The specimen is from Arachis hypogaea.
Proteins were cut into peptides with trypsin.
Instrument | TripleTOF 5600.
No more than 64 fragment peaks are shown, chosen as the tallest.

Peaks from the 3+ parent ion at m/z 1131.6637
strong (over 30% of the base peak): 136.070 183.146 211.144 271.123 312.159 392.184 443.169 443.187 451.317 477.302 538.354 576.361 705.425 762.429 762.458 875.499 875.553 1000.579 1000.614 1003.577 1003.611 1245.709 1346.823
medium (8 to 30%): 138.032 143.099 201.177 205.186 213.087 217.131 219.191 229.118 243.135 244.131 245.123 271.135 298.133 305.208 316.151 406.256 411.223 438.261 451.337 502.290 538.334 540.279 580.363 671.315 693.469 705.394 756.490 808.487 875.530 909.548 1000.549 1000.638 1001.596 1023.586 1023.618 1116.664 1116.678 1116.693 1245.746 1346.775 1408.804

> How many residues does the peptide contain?
Residues: 25.

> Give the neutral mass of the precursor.
With 1.00728 as the proton mass, (m/z − 1.00728) × 3 = 3391.969 Da.

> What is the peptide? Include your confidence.
[+304.2054]-TAVEGLQIEYIDISPLPLLNTDLEK[+304.2054]
Match confidence: very strong, 99%
Other candidates: -

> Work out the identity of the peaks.
ion	m/z
b7	1003.577
b9	1245.709
b5	762.429
y1	451.317
b3	576.361
b6	875.499
b2	477.302
int(YID)	392.184
y9	1346.775
int(DIS)	316.151
b8	1116.664
y2	580.363
y4	808.487
b1	406.256